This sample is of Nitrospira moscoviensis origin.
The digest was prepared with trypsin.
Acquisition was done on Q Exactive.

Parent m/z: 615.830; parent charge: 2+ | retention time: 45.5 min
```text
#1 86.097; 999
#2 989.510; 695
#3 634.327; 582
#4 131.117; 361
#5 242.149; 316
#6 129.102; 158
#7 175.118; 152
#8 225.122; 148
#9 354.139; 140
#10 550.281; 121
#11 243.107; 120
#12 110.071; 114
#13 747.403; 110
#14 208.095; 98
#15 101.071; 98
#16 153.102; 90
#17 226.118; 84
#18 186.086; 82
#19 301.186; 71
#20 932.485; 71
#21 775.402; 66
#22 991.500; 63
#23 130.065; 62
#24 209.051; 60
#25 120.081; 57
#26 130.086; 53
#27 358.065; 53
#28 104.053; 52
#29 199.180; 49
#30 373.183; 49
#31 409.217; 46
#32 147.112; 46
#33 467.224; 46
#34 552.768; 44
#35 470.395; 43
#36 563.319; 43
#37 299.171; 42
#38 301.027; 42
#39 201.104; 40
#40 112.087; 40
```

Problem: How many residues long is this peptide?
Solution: 11 residues long.

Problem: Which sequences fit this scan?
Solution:
1. LQGGQLPQFSR (prob. 99%)

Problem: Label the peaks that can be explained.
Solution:
Imm-L/I: 86.097
y9: 989.510
y5: 634.327
b2: 242.149
y1: 175.118
b2-NH3: 225.122
y10-H2O 2+: 550.281
int. QGG: 243.107
Imm-Q: 101.071
int. PQ: 226.118
int. QG: 186.086
y8: 932.485
Imm-F: 120.081
int. PQF: 373.183
y3: 409.217
b5-NH3: 467.224
b3: 299.171
Imm-R-NH3: 112.087

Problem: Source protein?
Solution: Uncharacterized protein (NITMOv2_0583, A0A0K2G839), residues 186 to 196.